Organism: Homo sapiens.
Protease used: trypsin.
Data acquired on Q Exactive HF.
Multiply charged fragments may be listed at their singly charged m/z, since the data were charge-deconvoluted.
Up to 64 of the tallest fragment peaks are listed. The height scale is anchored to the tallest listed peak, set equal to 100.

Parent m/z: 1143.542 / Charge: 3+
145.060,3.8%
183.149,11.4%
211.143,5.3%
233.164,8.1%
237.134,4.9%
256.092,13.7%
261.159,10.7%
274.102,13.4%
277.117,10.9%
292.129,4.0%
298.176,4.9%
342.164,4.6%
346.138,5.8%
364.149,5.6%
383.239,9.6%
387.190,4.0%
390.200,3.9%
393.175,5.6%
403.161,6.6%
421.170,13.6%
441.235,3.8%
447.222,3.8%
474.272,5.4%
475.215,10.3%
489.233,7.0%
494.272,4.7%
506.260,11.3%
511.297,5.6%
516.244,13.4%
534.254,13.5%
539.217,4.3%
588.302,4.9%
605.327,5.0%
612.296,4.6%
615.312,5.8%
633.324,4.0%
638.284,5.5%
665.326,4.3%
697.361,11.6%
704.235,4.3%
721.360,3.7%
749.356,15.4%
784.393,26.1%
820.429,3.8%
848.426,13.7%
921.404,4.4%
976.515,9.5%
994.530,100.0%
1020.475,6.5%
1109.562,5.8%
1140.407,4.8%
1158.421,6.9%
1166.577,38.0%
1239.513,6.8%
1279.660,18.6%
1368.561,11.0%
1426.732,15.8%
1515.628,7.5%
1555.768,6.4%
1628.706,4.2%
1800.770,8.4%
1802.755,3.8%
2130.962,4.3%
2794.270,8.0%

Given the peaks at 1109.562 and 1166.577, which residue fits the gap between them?
The residue matching the gap of 57.015 is glycine (G), residue mass 57.021.

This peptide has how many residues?
It has 31 residues.

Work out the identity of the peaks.
383.24 (y3 +HVK), 511.30 (y4 +Q), 697.36 (y6 +GE), 784.39 (y7 +S), 994.53 (y9 +PI), 1109.56 (y10 +D), 1166.58 (y11 +G), 1279.66 (y12 +L), 1426.73 (y13 +F), 1555.77 (y14 +E), 145.06 (b2 +GS), 274.10 (b3 +E), 421.17 (b4 +F), 534.25 (b5 +L), 633.32 (b6 +V), 494.27 (y4-NH3), 976.52 (y9-H2O), 256.09 (b3-H2O), 403.16 (b4-H2O), 516.24 (b5-H2O), 615.31 (b6-H2O), 393.18 (a4), 506.26 (a5), 605.33 (a6), 183.15 (int. PI-CO), 211.14 (int. PI), 233.16 (int. FL-CO), 237.13 (int. HV), 261.16 (int. FL), 277.12 (int. EF), 292.13 (int. SGF), 298.18 (int. PIS), 346.14 (int. SEF-H2O), 364.15 (int. SEF), 390.20 (int. EFL), 447.22 (int. EFLG), 612.30 (int. PISGEQ), 665.33 (int. PISGFY)

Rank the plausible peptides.
- GSEFLVPISGFYCQLCEEFLGDPISGEQHVK	very strong

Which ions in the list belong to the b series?
b2, b3, b4, b5 and b6.

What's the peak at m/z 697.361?
m/z 697.361 is assigned as y6, that is, the last 6 residues (GEQHVK), charge 1+.

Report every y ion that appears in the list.
y3, y4, y6, y7, y9, y10, y11, y12, y13 and y14.